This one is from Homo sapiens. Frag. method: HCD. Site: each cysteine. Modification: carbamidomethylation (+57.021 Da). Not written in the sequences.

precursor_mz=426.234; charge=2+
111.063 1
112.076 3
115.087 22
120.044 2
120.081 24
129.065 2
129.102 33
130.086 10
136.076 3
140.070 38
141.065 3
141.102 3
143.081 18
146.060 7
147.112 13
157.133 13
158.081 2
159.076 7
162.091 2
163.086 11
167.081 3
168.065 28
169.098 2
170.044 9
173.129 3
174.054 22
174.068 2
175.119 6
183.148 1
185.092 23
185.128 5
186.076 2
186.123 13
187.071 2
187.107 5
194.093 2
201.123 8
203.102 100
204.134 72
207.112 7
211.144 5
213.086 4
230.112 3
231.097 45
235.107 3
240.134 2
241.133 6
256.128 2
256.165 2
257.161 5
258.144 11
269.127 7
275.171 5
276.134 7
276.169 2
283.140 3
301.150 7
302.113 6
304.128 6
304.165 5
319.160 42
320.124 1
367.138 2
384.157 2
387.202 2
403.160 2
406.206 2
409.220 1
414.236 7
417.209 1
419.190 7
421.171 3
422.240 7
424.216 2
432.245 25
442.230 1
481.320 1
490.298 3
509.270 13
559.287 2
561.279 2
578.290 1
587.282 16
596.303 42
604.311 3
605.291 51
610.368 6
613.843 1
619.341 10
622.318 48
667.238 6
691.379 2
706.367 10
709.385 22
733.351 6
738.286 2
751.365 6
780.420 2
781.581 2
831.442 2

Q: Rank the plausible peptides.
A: AALSSFQK (0.90)

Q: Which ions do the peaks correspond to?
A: a2 = 115.087; immonium F = 120.081; y1-H2O = 129.102; y1-NH3 = 130.086; b2 = 143.081; y1 = 147.112; b3 = 256.165; y2-H2O = 257.161; y2-NH3 = 258.144; y2 = 275.171; y3 = 422.240; y4 = 509.270; b6-H2O = 559.287; y5-H2O = 578.290; y5 = 596.303; y6-H2O = 691.379; y6 = 709.385; y7 = 780.420

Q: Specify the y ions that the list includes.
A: y1, y2, y3, y4, y5, y6 and y7.

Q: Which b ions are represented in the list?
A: b2 and b3.